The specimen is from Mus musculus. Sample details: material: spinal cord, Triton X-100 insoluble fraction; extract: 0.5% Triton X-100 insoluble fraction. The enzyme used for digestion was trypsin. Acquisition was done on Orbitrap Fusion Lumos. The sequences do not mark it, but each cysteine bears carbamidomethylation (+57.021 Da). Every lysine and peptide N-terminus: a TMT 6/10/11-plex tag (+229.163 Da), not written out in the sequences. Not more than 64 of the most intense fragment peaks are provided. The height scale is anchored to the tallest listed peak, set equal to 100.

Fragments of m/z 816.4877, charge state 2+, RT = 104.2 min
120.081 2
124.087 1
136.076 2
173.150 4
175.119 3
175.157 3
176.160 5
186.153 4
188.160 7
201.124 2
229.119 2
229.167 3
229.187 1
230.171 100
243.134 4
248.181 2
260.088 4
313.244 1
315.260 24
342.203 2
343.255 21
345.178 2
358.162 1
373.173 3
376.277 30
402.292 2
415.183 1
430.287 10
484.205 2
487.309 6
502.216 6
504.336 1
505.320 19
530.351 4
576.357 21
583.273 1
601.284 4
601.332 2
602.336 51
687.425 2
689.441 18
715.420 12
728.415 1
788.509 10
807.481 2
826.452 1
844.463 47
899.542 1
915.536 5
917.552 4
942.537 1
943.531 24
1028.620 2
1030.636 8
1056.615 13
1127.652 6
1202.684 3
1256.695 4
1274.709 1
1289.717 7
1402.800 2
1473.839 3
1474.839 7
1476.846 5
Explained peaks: {"376.277": "y1+", "505.320": "y2+", "576.357": "y3+", "689.441": "y4+", "788.509": "y5+", "917.552": "y6+", "1030.636": "y7+", "1202.684": "y9+", "1289.717": "y10+", "343.255": "b1+", "430.287": "b2+", "487.309": "b3+", "602.336": "b4+", "715.420": "b5+", "844.463": "b6+", "943.531": "b7+", "1056.615": "b8+", "1127.652": "b9+", "1256.695": "b10+", "899.542": "y6-H2O+", "826.452": "b6-H2O+", "315.260": "a1+", "402.292": "a2+", "687.425": "a5+", "915.536": "a7+", "1028.620": "a8+", "807.481": "p-H2O++", "201.124": "int. DL-CO", "229.119": "int. DL", "243.134": "int. LE", "260.088": "int. SGD", "342.203": "int. LEV", "358.162": "int. DLE", "373.173": "int. SGDL", "415.183": "int. GDLE", "230.171": "tag ion"}
Rank 1: ISGDLEVLAEK (secure, 99%)
Mods: only the fixed ones; Elemental formula: C67[13C]8H128N14[15N]2O23; Mass error: +3.7 ppm; Share of listed intensity explained: 85%; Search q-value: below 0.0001; Order not fixed by the main ion series: none